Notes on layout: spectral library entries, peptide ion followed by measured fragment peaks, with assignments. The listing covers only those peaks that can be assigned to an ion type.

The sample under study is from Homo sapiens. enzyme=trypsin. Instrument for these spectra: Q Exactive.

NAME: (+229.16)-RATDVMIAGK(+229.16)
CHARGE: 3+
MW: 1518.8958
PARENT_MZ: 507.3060
| m/e | abundance % | assignment |
| ---: | ---: | ---: |
| 104.053 | 6 | imm. M |
| 230.170 | 14 | tag ion |
| 328.190 | 2 | b4-H2O 2+ |
| 376.276 | 8 | y1 |
| 386.270 | 1 | b1 |
| 433.297 | 26 | y2 |
| 440.281 | 2 | b2-NH3 |
| 504.334 | 43 | y3 |
| 530.360 | 2 | a3 |
| 617.418 | 13 | y4 |
| 656.357 | 13 | b4-NH3 |
| 673.383 | 100 | b4 |
| 748.458 | 5 | y5 |
| 755.424 | 6 | b5-NH3 |
| 772.452 | 26 | b5 |
| 847.527 | 4 | y6 |
| 875.496 | 16 | a6 |
| 886.466 | 4 | b6-NH3 |
| 903.492 | 29 | b6 |
| 988.579 | 5 | a7 |
| 1016.576 | 4 | b7 |
ID confidence: secure, 99%

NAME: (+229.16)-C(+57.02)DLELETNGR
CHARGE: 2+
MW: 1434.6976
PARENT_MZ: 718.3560
| m/e | abundance % | assignment |
| ---: | ---: | ---: |
| 102.055 | 9 | imm. E |
| 112.087 | 9 | imm. R-NH3 |
| 158.092 | 20 | y1-NH3 |
| 175.118 | 31 | y1 |
| 215.113 | 8 | y2-NH3 |
| 230.169 | 52 | tag ion |
| 232.140 | 10 | y2 |
| 243.133 | 11 | int(LE) |
| 329.156 | 12 | y3-NH3 |
| 346.183 | 9 | y3 |
| 362.205 | 19 | a1 |
| 390.200 | 14 | b1 |
| 430.204 | 5 | y4-NH3 |
| 447.230 | 36 | y4 |
| 505.227 | 75 | b2 |
| 576.273 | 9 | y5 |
| 618.311 | 32 | b3 |
| 689.357 | 31 | y6 |
| 747.353 | 100 | b4 |
| 818.399 | 9 | y7 |
| 832.445 | 7 | a5 |
| 860.438 | 38 | b5 |
| 931.484 | 61 | y8 |
| 961.483 | 7 | a6 |
| 989.481 | 31 | b6 |
| 1046.511 | 23 | y9 |
ID confidence: secure, 99%

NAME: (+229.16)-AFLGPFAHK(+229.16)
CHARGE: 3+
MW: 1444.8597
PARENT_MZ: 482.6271
| m/e | abundance % | assignment |
| ---: | ---: | ---: |
| 110.072 | 56 | imm. H |
| 120.081 | 9 | imm. F |
| 155.081 | 5 | int(GP) |
| 181.109 | 4 | int(AH-CO) |
| 209.103 | 5 | int(AH) |
| 217.134 | 9 | int(PF-CO) |
| 230.170 | 45 | tag ion |
| 245.128 | 4 | int(PF) |
| 273.212 | 7 | a1 |
| 301.207 | 25 | b1 |
| 376.276 | 60 | y1 |
| 420.281 | 11 | a2 |
| 448.276 | 47 | b2 |
| 495.324 | 4 | y2-H2O |
| 513.335 | 66 | y2 |
| 533.366 | 7 | a3 |
| 561.359 | 23 | b3 |
| 584.371 | 21 | y3 |
| 590.386 | 2 | a4 |
| 618.381 | 100 | b4 |
| 731.440 | 6 | y4 |
| 828.493 | 4 | y5 |
| 834.508 | 11 | a6 |
| 862.503 | 8 | b6 |
| 905.544 | 2 | a7 |
| 933.536 | 3 | b7 |
ID confidence: secure, 99%

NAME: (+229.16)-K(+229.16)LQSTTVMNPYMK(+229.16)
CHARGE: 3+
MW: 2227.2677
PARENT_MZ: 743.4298
| m/e | abundance % | assignment |
| ---: | ---: | ---: |
| 230.170 | 100 | tag ion |
| 233.128 | 16 | int(PY-CO) |
| 261.124 | 11 | int(PY) |
| 376.276 | 82 | y1 |
| 384.219 | 5 | y4 2+ |
| 507.316 | 56 | y2 |
| 587.430 | 12 | b1 |
| 670.380 | 28 | y3 |
| 700.515 | 5 | b2 |
| 767.433 | 67 | y4 |
| 828.572 | 28 | b3 |
| 881.476 | 13 | y5 |
| 915.607 | 22 | b4 |
| 1089.706 | 25 | a6 |
| 1099.688 | 50 | b6-H2O |
| 1117.698 | 78 | b6 |
| 1188.775 | 17 | a7 |
| 1198.751 | 17 | b7-H2O |
| 1216.767 | 33 | b7 |
| 1347.806 | 16 | b8 |
| 1461.845 | 11 | b9 |
ID confidence: secure, 99%

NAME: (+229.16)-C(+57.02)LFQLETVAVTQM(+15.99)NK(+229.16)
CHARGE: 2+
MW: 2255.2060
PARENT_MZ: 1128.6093
| m/e | abundance % | assignment |
| ---: | ---: | ---: |
| 230.170 | 100 | tag ion |
| 362.206 | 27 | a1 |
| 376.276 | 17 | y1 |
| 390.201 | 54 | b1 |
| 475.290 | 15 | a2 |
| 490.318 | 14 | y2 |
| 503.285 | 28 | b2 |
| 573.357 | 12 | y3-CH4SO |
| 622.361 | 13 | a3 |
| 650.350 | 25 | b3 |
| 701.416 | 10 | y4-CH4SO |
| 778.412 | 42 | b4 |
| 802.464 | 16 | y5-CH4SO |
| 891.493 | 19 | b5 |
| 972.570 | 14 | y7-CH4SO |
| 1020.540 | 18 | b6 |
| 1121.584 | 12 | b7 |
ID confidence: secure, 99%

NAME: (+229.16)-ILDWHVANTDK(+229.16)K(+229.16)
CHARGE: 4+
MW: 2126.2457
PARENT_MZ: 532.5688
| m/e | abundance % | assignment |
| ---: | ---: | ---: |
| 110.071 | 69 | imm. H |
| 159.092 | 16 | imm. W |
| 209.140 | 8 | int(HV-CO) |
| 230.170 | 37 | tag ion |
| 237.135 | 4 | int(HV) |
| 315.259 | 10 | a1 |
| 343.254 | 17 | b1 |
| 376.275 | 9 | y1 |
| 456.338 | 10 | b2 |
| 571.365 | 100 | b3 |
| 729.449 | 10 | a4 |
| 733.533 | 19 | y2 |
| 757.443 | 17 | b4 |
| 848.560 | 3 | y3 |
| 866.508 | 21 | a5 |
| 894.503 | 6 | b5 |
| 949.607 | 5 | y4 |
| 1063.650 | 11 | y5 |
| 1134.688 | 38 | y6 |
| 1233.755 | 20 | y7 |
ID confidence: secure, 99%